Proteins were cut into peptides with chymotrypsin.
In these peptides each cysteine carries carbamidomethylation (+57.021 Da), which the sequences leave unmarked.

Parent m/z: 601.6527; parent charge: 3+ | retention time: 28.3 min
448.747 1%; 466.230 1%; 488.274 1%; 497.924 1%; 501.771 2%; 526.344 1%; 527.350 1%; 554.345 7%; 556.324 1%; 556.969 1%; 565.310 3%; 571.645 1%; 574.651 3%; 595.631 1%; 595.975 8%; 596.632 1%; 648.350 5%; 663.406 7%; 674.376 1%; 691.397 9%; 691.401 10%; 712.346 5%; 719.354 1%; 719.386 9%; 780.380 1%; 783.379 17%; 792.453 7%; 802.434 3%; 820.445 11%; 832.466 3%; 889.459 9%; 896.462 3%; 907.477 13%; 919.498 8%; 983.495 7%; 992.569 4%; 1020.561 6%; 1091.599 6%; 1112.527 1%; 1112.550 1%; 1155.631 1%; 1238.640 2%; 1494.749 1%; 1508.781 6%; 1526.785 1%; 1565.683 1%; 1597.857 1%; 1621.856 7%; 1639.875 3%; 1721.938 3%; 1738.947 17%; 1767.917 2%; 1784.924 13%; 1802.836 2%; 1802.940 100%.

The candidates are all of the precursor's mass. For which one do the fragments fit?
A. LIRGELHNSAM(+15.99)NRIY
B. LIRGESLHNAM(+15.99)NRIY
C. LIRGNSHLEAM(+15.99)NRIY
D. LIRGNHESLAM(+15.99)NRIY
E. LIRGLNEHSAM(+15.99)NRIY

Option D.

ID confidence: confident
Interpreted peaks:
1802.940: precursor
783.379: y6
907.477: b8
820.445: b7
691.401: b6
719.386: y6-CH4SO
889.459: b8-H2O
595.975: precursor-NH3 3+
919.498: y8-CH4SO
554.345: b5
663.406: a6
1621.856: b14
792.453: a7
983.495: y8
1020.561: b9
1091.599: b10
1508.781: b13
712.346: y5
648.350: y5-CH4SO
992.569: a9
565.310: y4
802.434: b7-H2O
832.466: y7-CH4SO
896.462: y7
1238.640: b11
674.376: b6-NH3
780.380: y13-NH3 2+
526.344: a5
1112.550: y9